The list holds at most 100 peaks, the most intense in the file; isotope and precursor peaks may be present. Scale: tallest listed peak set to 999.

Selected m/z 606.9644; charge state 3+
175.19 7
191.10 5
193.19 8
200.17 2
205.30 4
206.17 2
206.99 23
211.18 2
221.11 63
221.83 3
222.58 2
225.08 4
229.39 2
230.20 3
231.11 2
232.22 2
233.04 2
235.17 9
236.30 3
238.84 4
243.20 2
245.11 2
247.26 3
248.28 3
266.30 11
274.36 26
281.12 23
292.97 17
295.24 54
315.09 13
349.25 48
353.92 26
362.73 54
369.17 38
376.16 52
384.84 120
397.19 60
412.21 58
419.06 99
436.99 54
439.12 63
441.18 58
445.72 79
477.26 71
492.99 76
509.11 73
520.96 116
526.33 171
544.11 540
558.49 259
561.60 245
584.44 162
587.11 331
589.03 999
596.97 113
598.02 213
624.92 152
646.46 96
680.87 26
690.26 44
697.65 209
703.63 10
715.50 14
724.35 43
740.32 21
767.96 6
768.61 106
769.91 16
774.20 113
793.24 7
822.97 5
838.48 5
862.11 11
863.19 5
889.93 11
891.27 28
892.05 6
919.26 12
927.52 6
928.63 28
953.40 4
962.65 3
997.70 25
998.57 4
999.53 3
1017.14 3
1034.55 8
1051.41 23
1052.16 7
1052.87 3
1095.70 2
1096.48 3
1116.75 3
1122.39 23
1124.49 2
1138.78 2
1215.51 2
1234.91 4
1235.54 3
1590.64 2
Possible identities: {"(tmt)-QILIAC(cam)S(ph)PVSS(ph)VR": 0.55, "(tmt)-QILIAC(cam)S(ph)PVS(ph)SVR": 0.45}
From protein: Deoxynucleotidyltransferase terminal-interacting protein 2 (DNTTIP2, Q5QJE6); Residues: 111-123; Taxon: Homo sapiens; Measured neutral mass: 1817.871 Da
Matched peaks for the leading candidate: 561.60 = y9²⁺; 697.65 = b4; 526.33 = y8²⁺; 584.44 = b3; 384.84 = b5²⁺; 774.20 = b12-H3PO4²⁺; 596.97 = b8²⁺; 768.61 = b5; 646.46 = b9²⁺; 477.26 = y8-H3PO4²⁺; 221.11 = y3²⁺; 397.19 = y7-H3PO4²⁺; 441.18 = y3; 362.73 = y6²⁺; 690.26 = b10²⁺; 724.35 = y6; 891.27 = y7; 928.63 = b6; 274.36 = y2; 353.92 = y6-H2O²⁺; 680.87 = b10-H2O²⁺; 997.70 = b7-H3PO4; 1051.41 = y8; 1122.39 = y9; 998.57 = b7-H3PO4 iso1

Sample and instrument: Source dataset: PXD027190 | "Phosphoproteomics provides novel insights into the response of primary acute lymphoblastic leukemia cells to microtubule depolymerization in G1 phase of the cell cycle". Species: Homo sapiens. The sample: strain: ALL-5 primary acute lymphoblastic leukemia cells; material: cells (G1 phase, elutriated); health: acute lymphoblastic leukemia; medium: Iscove's Modified Dulbecco's Medium with supplements; extract: phosphopeptide enriched (TiO2 and Fe-NTA). Digest: trypsin. Note that the instrument was Orbitrap Fusion Lumos. Fragment tolerance: 0.5 m/z.